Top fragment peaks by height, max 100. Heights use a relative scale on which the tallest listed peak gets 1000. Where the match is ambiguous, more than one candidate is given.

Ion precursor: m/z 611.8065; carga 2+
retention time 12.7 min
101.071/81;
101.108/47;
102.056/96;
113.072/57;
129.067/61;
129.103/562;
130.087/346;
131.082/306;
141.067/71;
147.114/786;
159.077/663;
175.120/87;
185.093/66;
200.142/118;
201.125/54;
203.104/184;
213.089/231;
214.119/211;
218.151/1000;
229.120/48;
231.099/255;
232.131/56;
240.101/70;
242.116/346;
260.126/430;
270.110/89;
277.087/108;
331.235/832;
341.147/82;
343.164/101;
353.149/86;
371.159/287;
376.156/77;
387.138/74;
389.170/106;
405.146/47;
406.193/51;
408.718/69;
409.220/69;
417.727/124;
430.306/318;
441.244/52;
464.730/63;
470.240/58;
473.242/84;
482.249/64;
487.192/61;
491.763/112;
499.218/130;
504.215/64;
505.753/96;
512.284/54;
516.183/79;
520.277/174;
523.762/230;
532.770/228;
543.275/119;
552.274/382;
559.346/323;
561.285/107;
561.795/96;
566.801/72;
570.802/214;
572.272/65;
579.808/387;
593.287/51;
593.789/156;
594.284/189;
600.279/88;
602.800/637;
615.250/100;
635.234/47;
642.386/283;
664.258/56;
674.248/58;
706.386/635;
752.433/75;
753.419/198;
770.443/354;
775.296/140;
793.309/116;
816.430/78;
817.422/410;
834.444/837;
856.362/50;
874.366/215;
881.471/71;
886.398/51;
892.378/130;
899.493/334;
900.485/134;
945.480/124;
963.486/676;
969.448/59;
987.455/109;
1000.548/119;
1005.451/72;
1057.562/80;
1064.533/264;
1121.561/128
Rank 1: TGTEQM[+15.9949]EVLAK, 99%
Modified residues: oxidation on M6 | Intensity explained: 81% | Bond coverage: 10 of 10 | Protein: Deoxyhypusine synthase (C3Y92_09330, A0A4P6HJM4) | Protein positions: 211-221 | Order taken from the database: none
Matched peaks:
m/z 101.071: immonium Q
m/z 101.108: immonium K
m/z 102.056: immonium E
m/z 129.103: y1-H2O+
m/z 130.087: y1-NH3+
m/z 131.082: a2+
m/z 141.067: b2-H2O+
m/z 147.114: y1+
m/z 159.077: b2+
m/z 200.142: y2-H2O+
m/z 201.125: y2-NH3+
m/z 203.104: internal TE-CO
m/z 213.089: internal TE-H2O
m/z 218.151: y2+
m/z 229.120: internal EV
m/z 231.099: internal TE
m/z 232.131: a3+
m/z 242.116: b3-H2O+
m/z 260.126: b3+
m/z 277.087: internal M[+15.9949]E
m/z 331.235: y3+
m/z 371.159: b4-H2O+
m/z 376.156: internal M[+15.9949]EV
m/z 387.138: internal EQM[+15.9949]-H2O
m/z 389.170: b4+
m/z 405.146: internal EQM[+15.9949]
m/z 408.718: y7-H2O++
m/z 409.220: y7-H2O++ isotope
m/z 417.727: y7++
m/z 430.306: y4+
m/z 473.242: y8-H2O++
m/z 482.249: y8++
m/z 499.218: b5-H2O+
m/z 504.215: internal QM[+15.9949]EV
m/z 523.762: y9-H2O++
m/z 532.770: y9++
m/z 552.274: y10-H2O++
m/z 559.346: y5+
m/z 561.285: y10++
m/z 579.808: p-CH4SO++
m/z 602.800: p-H2O++
m/z 642.386: y6-CH4SO+
m/z 664.258: b6+
m/z 706.386: y6+
m/z 770.443: y7-CH4SO+
m/z 775.296: b7-H2O+
m/z 793.309: b7+
m/z 816.430: y7-H2O+
m/z 817.422: y7-NH3+
m/z 834.444: y7+
m/z 874.366: b8-H2O+
m/z 892.378: b8+
m/z 899.493: y8-CH4SO+
m/z 945.480: y8-H2O+
m/z 963.486: y8+
m/z 987.455: b9-H2O+
m/z 1005.451: b9+
m/z 1057.562: y10-CH4SO+
m/z 1064.533: y9+
m/z 1121.561: y10+

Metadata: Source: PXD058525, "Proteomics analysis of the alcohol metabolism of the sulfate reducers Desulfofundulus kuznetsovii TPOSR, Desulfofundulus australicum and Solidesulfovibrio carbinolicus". Conditions of this sample: material: cells; genotype: wild type; treatment: electron donor: methanol; dose: 20 mM; medium: sulfate basal medium with cobalt and vitamin B12; time: mid-exponential phase. The proteins underwent trypsin digestion. MS2 spectra: HCD, acquired on Orbitrap Exploris 480.